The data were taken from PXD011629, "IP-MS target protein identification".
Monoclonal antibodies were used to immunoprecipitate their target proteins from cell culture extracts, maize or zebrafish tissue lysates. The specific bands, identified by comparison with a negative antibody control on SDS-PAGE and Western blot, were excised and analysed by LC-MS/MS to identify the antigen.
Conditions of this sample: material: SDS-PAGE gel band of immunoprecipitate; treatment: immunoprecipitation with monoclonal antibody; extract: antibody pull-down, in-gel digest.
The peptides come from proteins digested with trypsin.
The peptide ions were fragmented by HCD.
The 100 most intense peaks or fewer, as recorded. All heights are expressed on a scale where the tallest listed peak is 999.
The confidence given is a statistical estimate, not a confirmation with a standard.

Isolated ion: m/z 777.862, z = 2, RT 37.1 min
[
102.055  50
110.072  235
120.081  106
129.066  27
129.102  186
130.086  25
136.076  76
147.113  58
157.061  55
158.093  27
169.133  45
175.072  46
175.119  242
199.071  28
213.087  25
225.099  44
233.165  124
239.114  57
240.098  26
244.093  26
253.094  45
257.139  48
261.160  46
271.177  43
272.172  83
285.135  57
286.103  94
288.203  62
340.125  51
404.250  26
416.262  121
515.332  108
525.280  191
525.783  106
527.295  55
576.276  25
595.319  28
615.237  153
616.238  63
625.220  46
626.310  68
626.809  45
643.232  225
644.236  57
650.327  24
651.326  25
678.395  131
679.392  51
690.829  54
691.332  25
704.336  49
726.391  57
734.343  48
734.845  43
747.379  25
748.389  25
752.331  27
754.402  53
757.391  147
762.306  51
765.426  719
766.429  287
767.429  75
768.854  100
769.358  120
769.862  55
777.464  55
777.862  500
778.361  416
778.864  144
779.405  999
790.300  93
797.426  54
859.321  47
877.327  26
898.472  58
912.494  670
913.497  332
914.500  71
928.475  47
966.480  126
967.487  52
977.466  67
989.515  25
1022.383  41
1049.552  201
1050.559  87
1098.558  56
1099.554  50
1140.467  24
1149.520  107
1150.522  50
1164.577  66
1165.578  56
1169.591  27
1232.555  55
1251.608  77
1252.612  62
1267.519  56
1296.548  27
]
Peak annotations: y1+ 175.119, y2+ 288.203, y3+ 416.262, y4+ 515.332, y5+ 678.395, y6+ 765.426, y7+ 912.494, y8+ 1049.552, y8++ 525.280, y9+ 1164.577, y10+ 1251.608, y10++ 626.310, y11++ 690.829, y12++ 734.343, b2+ 175.072, b6+ 643.232, b7+ 790.300, b8+ 877.327, b11+ 1267.519, y1-NH3+ 158.093, y2-NH3+ 271.177, b2-H2O+ 157.061, b3-H2O+ 286.103, b6-H2O+ 625.220, b8-H2O+ 859.321, b9-H2O+ 1022.383, a6+ 615.237, a7+ 762.306, prec-H2O++ 768.854, prec++ 777.862, internal DH-CO 225.099, internal DH 253.094, internal HF-CO 257.139, internal HF 285.135, internal SDH 340.125, imm. E 102.055, imm. H 110.072, imm. F 120.081, imm. Y 136.076, y8++ isotope 525.783, a6+ isotope 616.238, y10++ isotope 626.809, b6+ isotope 644.236, y5+ isotope 679.392, y11++ isotope 691.332, y12++ isotope 734.845, y6+ isotope 766.429, y6+ 2nd isotope 767.429, prec-H2O++ isotope 769.358, prec-H2O++ 2nd isotope 769.862, prec++ isotope 778.361, prec++ 2nd isotope 778.864, y7+ isotope 913.497, y7+ 2nd isotope 914.500, y8+ isotope 1050.559, y9+ isotope 1165.578, y10+ isotope 1252.612
Proposed peptide: SSESDHFSYVQLR
Confidence: 99%
Chemical formula: C67H99N19O24
Calculated mass: 1553.7110 Da
Backbone bonds with an ion: 12 of 12
Likely interfering peptide: FIM[Oxidation]GDSSVQDQWK (2+, m/z 778.86): y1+ 147.113, b2+ 261.160, y4+ 576.276, y5+ 704.336, y8+ 977.466, y10+ 1149.520, y11+ 1296.548